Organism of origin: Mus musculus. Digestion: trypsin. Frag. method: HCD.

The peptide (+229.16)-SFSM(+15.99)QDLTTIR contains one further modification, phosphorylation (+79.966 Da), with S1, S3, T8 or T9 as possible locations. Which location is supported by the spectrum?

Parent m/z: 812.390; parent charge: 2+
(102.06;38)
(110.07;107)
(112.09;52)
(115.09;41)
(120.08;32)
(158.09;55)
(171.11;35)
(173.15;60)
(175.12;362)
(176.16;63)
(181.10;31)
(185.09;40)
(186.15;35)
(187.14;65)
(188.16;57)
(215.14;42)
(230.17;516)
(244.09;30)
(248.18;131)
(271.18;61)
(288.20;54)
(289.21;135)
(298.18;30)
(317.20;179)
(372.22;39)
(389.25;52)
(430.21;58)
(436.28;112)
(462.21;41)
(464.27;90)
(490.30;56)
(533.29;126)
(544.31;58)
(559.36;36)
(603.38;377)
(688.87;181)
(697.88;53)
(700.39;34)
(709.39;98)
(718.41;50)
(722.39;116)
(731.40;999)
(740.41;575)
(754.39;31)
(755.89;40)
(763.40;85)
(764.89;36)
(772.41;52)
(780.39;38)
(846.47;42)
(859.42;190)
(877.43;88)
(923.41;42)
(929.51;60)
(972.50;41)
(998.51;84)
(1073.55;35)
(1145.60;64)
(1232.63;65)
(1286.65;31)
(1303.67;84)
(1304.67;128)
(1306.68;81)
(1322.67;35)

Site = S3; peptide = (+229.16)-SFS(+79.97)M(+15.99)QDLTTIR. Localization to S3 is in line with b1 at 317.20 and b2 at 464.27; localization to S1 is not. Supporting ion data: y4 at 490.30, y5 at 603.38 and y6 at 718.41. Fit: S3, not T8. Looking at y3 at 389.25, y4 at 490.30 and y5 at 603.38, the match is with S3, not with T9.

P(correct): 99%
Explained peaks: y1 (175.12) | y2 (288.20) | y3 (389.25) | y4 (490.30) | y5 (603.38) | y6 (718.41) | y7 (846.47) | b1 (317.20) | b2 (464.27) | y1-NH3 (158.09) | y2-NH3 (271.18) | y3-NH3 (372.22) | y8-CH4SO (929.51) | b3-H3PO4 (533.29) | b6-H3PO4 (923.41) | a1 (289.21) | a2 (436.28) | p-H3PO4 2+ (763.40) | p-CH4SO 2+ (780.39) | immonium R-NH3 (112.09) | immonium F (120.08) | cleaved tag (230.17)